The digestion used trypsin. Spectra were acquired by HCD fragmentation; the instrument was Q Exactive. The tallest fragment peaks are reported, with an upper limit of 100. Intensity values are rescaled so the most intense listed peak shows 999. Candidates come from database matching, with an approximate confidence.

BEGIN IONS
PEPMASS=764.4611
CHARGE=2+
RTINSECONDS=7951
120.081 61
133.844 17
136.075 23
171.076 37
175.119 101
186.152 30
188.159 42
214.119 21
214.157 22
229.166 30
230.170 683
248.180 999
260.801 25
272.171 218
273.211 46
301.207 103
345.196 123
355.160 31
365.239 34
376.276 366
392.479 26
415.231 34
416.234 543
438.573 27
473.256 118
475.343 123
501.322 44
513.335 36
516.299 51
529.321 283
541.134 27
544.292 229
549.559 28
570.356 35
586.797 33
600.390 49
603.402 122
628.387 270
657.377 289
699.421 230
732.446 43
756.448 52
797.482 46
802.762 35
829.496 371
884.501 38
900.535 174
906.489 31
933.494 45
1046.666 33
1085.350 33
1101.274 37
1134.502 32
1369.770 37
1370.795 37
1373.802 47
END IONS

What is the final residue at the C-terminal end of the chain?
K = lysine.

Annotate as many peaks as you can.
- y1, 376.276
- y2, 475.343
- y3, 603.402
- y4, 732.446
- y5, 829.496
- y6, 900.535
- b1, 301.207
- b2, 416.234
- b3, 529.321
- b4, 628.387
- b5, 699.421
- a1, 273.211
- a3, 501.322
- a4, 600.390
- int(PEQ), 355.160
- intact tag, 230.170

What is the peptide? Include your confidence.
1. [+229.1629]-ADLVAPEQVK[+229.1629] - 99%

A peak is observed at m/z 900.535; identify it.
m/z 900.535 is identified as y6, representing the last 6 residues (APEQVK), charge 1+.

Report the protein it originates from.
Cyclin-G-associated kinase (GAK, O14976), residues 1255 to 1264.